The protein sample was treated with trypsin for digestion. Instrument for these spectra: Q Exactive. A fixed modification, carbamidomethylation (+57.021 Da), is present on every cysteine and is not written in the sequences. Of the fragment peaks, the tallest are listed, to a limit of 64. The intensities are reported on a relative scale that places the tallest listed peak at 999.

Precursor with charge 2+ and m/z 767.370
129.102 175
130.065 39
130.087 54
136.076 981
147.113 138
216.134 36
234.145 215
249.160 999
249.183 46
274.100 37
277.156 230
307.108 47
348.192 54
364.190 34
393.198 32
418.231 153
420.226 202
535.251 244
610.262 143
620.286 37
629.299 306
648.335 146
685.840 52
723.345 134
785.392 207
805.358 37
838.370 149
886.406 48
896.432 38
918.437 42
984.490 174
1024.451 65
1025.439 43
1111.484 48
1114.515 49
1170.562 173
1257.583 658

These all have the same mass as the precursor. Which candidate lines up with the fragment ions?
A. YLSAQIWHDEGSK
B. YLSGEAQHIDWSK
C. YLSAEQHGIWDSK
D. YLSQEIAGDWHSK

B = YLSGEAQHIDWSK. Matched fragment ions of the b and y series: 9 for A, 16 for B, 11 for C and 8 for D.

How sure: good
Peak labels: 129.102 (y1-H2O+); 130.087 (y1-NH3+); 136.076 (Imm-Y); 147.113 (y1+); 216.134 (y2-H2O+); 234.145 (y2+); 249.160 (a2+); 277.156 (b2+); 364.190 (b3+); 393.198 (y6++); 420.226 (y3+); 535.251 (y4+); 620.286 (y11-H2O++); 629.299 (y11++); 648.335 (y5+); 685.840 (y12++); 785.392 (y6+); 886.406 (b8+); 896.432 (y7-NH3+); 984.490 (y8+); 1114.515 (b10+); 1170.562 (y10+); 1257.583 (y11+)